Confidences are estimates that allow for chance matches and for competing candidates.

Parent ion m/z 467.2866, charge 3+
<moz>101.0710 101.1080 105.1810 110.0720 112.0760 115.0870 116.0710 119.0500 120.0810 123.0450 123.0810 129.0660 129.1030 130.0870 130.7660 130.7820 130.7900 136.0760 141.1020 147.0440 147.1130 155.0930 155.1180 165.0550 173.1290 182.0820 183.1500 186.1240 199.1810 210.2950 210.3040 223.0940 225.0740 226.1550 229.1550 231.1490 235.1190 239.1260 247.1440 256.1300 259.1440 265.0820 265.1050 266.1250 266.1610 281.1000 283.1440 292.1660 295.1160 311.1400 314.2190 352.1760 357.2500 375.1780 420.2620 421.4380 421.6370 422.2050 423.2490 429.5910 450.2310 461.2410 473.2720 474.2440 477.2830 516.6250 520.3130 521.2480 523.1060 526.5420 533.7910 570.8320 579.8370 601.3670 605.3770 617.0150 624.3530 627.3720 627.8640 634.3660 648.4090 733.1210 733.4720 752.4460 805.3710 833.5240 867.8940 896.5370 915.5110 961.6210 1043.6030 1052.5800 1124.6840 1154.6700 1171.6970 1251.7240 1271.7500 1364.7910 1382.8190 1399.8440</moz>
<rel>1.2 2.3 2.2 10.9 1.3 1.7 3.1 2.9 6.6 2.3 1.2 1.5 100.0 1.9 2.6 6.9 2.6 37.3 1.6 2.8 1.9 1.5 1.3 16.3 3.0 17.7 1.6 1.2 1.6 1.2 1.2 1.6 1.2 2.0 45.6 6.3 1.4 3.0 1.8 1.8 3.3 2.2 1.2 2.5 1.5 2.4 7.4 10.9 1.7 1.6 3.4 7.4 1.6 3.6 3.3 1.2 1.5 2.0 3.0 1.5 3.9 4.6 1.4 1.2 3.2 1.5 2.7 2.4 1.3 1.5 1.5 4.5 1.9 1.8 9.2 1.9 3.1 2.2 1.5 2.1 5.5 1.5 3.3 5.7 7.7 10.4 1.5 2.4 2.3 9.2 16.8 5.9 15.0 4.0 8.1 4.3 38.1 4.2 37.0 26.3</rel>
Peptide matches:
* KFYKGKKYKPL (0.99)
Theoretical neutral mass: 1398.8387 Da | Explained intensity: 41% | Taxon: Homo sapiens | Observed mass: 1398.838 Da
Peak identities:
229.1550 y2
1271.7500 y10
136.0760 Y immonium
1399.8440 parent
1043.6030 b8
1124.6840 y9
833.5240 y7
961.6210 y8
1171.6970 b9
120.0810 F immonium
752.4460 b6
648.4090 y5
1251.7240 b10-NH3
1154.6700 b9-NH3
314.2190 KGK internal
420.2620 KKY internal
259.1440 b2-NH3
477.2830 YKGK internal
624.3530 b5
520.3130 y4
101.1080 a1
422.2050 b3-NH3
357.2500 y3
627.8640 y10-NH3(2+)

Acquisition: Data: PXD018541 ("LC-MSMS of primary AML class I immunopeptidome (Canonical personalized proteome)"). Species sampled: Homo sapiens. Enzyme field: none; sample not digested. What were the spectra measured on? Q Exactive HF.